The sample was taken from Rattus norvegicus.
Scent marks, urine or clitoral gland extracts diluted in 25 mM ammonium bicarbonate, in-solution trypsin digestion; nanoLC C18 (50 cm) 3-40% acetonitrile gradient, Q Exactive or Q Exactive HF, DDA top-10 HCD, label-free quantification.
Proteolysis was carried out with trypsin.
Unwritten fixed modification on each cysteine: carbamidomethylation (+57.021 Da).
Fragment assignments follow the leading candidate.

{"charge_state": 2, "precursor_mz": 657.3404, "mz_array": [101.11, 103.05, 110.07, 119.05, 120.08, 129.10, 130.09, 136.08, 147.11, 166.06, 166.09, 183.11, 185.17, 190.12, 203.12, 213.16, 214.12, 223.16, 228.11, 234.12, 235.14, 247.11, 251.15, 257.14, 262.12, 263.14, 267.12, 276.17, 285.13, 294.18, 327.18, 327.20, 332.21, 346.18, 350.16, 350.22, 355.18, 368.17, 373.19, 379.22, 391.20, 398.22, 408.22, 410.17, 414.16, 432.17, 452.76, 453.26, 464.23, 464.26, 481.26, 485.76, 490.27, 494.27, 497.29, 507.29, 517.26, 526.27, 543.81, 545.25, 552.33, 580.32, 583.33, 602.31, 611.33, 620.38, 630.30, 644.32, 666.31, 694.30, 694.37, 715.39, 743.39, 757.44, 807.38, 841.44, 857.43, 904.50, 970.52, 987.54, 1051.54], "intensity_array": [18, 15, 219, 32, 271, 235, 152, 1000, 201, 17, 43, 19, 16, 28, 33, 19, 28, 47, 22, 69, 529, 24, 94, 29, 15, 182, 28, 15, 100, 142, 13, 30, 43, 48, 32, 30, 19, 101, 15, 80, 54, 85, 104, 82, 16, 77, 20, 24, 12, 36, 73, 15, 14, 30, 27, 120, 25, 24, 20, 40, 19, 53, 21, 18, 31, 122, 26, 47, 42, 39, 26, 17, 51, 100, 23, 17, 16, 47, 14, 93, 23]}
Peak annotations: y1 +K (147.11), y2 +F (294.18), y3 +N (408.22), y4 +V (507.29), y5 +L (620.38), y6 +H (757.44), y6^2 (379.22), y7 +F (904.50), y7^2 (452.76), y8 +M[Oxidation] (1051.54), y8^2 (526.27), b2 +YV (263.14), b3 +M[Oxidation] (410.17), b5 +FH (694.30), b6 +L (807.38), y1-H2O (129.10), y1-NH3 (130.09), y2-H2O (276.17), y3-NH3 (391.20), y4-NH3 (490.27), y8-CH4SO (987.54), y8-CH4SO^2 (494.27), b3-CH4SO (346.18), b5-CH4SO (630.30), b6-CH4SO (743.39), a2 (235.14), a5 (666.31), internal LV-CO (185.17), internal LV (213.16), internal VN (214.12), internal HL-CO (223.16), internal NF-CO (234.12), internal VM[Oxidation] (247.11), internal HL (251.15), internal FH-CO (257.14), internal NF (262.12), internal FH (285.13), internal LVN (327.20), internal HLV (350.22), internal FHL (398.22), internal M[Oxidation]FH (432.17), internal HLVN (464.26), internal FHLV (497.29), internal M[Oxidation]FHL (545.25), immonium K (101.11), immonium H (110.07), immonium F (120.08), immonium Y (136.08)
Possible identities:
  YVM[Oxidation]FHLVNFK (0.99)
Mods: oxidation on M3 | Molecular formula: C64H92N14O14S | Precursor error: +1.8 ppm | Matched intensity: 84% | Backbone bonds with an ion: 8 of 9 | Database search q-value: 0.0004 | Neutral mass: 1312.666 Da